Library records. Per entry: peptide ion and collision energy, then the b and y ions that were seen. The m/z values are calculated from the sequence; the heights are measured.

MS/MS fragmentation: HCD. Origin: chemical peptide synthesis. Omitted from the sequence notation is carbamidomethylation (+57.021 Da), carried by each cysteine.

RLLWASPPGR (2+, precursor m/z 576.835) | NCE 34
175.119	999	y1
232.140	62	y2
383.277	37	b3
426.246	165	y4
513.278	553	y5
584.315	263	y6
640.393	112	b5
727.425	356	b6
770.394	163	y7
883.478	177	y8
978.552	178	b9
996.562	341	y9

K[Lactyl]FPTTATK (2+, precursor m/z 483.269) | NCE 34
147.113	185	y1
248.160	97	y2
261.150	42	y5++
309.676	61	y6++
319.198	111	y3
348.192	92	b2
420.245	92	y4
521.293	104	y5
618.346	999	y6
718.377	37	b6
765.414	141	y7

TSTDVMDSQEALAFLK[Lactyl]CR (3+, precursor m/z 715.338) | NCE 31
175.119	999	y1
189.087	409	b2
405.162	282	b4
504.230	468	b5
535.266	232	y3
635.271	185	b6
697.858	83	y11++
750.297	261	b7
795.418	33	y5
1094.431	124	b10
1165.468	262	b11
1278.552	88	b12

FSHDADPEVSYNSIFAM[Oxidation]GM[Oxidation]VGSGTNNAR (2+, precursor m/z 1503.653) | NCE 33
175.119	215	y1
474.242	116	y4
487.194	250	b4
558.231	135	b5
673.258	999	b6
776.365	231	y8

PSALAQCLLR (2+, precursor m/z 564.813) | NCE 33
175.119	999	y1
185.092	98	b2
256.129	141	b3
288.203	56	y2
369.213	36	b4
561.318	40	y4
689.376	98	y5
760.413	273	y6
873.497	121	y7
944.535	635	y8
1031.567	274	y9

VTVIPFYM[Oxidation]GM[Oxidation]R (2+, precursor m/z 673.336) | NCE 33
175.119	325	y1
201.123	447	b2
300.192	276	b3
467.202	357	y7++
689.275	100	y5
836.343	88	y6
933.396	999	y7
1046.480	75	y8